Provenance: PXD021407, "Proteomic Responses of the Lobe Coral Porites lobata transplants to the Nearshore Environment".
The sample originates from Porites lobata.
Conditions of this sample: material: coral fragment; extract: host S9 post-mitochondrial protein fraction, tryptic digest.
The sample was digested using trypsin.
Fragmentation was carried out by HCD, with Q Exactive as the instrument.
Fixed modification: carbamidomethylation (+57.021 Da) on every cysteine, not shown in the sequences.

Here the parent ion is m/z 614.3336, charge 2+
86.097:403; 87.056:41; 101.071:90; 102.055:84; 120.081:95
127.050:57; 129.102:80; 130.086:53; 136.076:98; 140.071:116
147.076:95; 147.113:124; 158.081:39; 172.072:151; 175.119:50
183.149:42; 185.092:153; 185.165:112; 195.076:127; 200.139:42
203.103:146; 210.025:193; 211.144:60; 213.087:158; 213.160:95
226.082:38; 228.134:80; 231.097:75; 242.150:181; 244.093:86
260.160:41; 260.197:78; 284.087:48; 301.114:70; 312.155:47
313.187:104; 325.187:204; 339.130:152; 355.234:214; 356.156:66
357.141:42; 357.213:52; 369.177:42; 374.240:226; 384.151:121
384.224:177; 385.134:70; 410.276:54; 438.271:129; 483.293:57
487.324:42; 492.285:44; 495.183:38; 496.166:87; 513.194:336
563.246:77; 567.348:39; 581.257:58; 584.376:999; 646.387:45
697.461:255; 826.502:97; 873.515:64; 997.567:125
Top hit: ETGNELPINLK, probability 0.99
Chemical formula: C53H90N14O19; Calculated mass: 1226.6507 Da; Precursor error: +1.6 ppm; Share of listed intensity explained: 60%; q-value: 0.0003; Protein match: Peptidase M20 dimerisation domain-containing protein (PLOB_00001864, A0ABN8Q3K1); Measured neutral mass: 1226.653 Da; Residues whose order the peaks leave open: E1-T2, G3-N4
Peak annotations:
y5+	584.376
imm(L/I)	86.097
b5-H2O+	513.194
y6+	697.461
y3+	374.240
internal-PIN	325.187
b2-H2O+	213.087
internal-GN	172.072
a2+	203.103
internal-LPIN	438.271
y9+	997.567
y1+	147.113
b4-H2O+	384.151
y7+	826.502
internal-NE	244.093
a1+	102.055
y1-H2O+	129.102
internal-IN	228.134
y2+	260.197
b2+	231.097
internal-GNE	301.114
b4-NH3+	385.134
internal-LP	211.144
y1-NH3+	130.086
y3-NH3+	357.213
y4+	487.324
internal-LP-CO	183.149
internal-IN-CO	200.139
imm(N)	87.056
y5-NH3+	567.348
internal-NE-H2O	226.082